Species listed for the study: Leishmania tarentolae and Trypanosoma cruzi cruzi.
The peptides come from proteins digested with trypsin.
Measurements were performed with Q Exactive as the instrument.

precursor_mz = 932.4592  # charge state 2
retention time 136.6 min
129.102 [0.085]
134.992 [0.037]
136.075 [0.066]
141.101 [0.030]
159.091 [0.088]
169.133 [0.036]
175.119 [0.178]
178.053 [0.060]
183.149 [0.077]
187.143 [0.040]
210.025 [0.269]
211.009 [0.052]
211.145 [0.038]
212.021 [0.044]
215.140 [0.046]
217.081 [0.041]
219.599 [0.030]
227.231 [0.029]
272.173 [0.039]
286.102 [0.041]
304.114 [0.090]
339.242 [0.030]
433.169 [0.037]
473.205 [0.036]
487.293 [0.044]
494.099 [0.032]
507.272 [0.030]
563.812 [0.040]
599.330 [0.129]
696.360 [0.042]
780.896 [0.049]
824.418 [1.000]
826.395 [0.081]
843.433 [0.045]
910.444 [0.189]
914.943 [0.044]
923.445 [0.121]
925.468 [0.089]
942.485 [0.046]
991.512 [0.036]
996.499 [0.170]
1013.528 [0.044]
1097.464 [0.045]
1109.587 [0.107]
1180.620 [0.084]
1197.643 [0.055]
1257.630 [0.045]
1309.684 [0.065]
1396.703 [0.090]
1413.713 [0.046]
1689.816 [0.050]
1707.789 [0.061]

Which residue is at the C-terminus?
R, arginine.

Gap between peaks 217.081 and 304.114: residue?
With a residue mass of 87.032, serine (S) matches the gap of 87.033.

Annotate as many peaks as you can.
y1 +R (175.119) | y5 (696.360) | y6 +F (843.433) | y7 +V (942.485) | y8 +A (1013.528) | y8++ (507.272) | y9++ +L (563.812) | y10 +A (1197.643) | y10++ (599.330) | y12 +SE (1413.713) | y13++ +F (780.896) | y14++ +S (824.418) | b2 +TD (217.081) | b3 +S (304.114) | b15 (1689.816) | y6-NH3 (826.395) | y7-NH3 (925.468) | y8-NH3 (996.499) | y9-NH3 (1109.587) | y10-NH3 (1180.620) | y11-NH3 (1309.684) | y12-NH3 (1396.703) | b3-H2O (286.102) | b4-H2O (433.169) | precursor-H2O++ (923.445) | imm. Y (136.075)

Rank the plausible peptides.
TDSFSEALAVFYAMRR
Est. probability: 99%

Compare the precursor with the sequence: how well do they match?
The mass error is +2.9 ppm, as the calculated m/z is 932.4565.

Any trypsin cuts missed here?
The enzyme failed to cut after R15, giving a count of 1.

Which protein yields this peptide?
Uncharacterized protein (ECC02_009156, A0A7J6XUY3, Trypanosoma cruzi), residues 158 to 173; number of other genes with the same peptide: 3.